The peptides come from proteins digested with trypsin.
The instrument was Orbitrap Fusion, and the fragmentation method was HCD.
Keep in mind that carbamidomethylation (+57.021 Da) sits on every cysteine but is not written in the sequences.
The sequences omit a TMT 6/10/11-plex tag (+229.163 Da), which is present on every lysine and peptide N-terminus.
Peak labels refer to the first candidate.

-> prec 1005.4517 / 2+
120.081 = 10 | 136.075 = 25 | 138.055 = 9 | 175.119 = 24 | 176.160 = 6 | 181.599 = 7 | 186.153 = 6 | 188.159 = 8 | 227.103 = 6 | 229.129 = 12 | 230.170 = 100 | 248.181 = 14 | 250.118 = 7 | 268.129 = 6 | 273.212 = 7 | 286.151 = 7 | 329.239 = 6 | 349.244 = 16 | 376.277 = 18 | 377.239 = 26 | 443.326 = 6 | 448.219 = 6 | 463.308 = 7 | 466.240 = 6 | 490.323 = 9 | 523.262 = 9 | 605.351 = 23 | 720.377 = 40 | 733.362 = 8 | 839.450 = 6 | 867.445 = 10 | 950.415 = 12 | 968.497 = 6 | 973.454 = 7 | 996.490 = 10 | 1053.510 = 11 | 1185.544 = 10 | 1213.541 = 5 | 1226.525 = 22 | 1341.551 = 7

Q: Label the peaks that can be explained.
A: 120.081 -> immonium F, 136.075 -> immonium Y, 175.119 -> y1, 230.170 -> tag ion, 286.151 -> y2-NH3, 349.244 -> a1, 377.239 -> b1, 466.240 -> y3, 490.323 -> b2, 605.351 -> b3, 720.377 -> b4, 733.362 -> y6-CH4SO, 839.450 -> a5, 867.445 -> b5, 950.415 -> y8-CH4SO, 968.497 -> a6, 973.454 -> prec-CH4SO++, 996.490 -> b6, 1053.510 -> b7, 1185.544 -> a8, 1213.541 -> b8, 1226.525 -> y10-CH4SO, 1341.551 -> y11-CH4SO

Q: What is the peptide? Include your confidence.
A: {"FLDDFEGCPSM(ox)YQR": "99%"}

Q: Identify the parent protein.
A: Gamma-glutamylaminecyclotransferase (Ggact, Q4KM86), residues 77 to 90.

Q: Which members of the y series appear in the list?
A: y1 and y3.

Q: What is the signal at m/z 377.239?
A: m/z 377.239, ion b1, the first residue (F), charge 1+.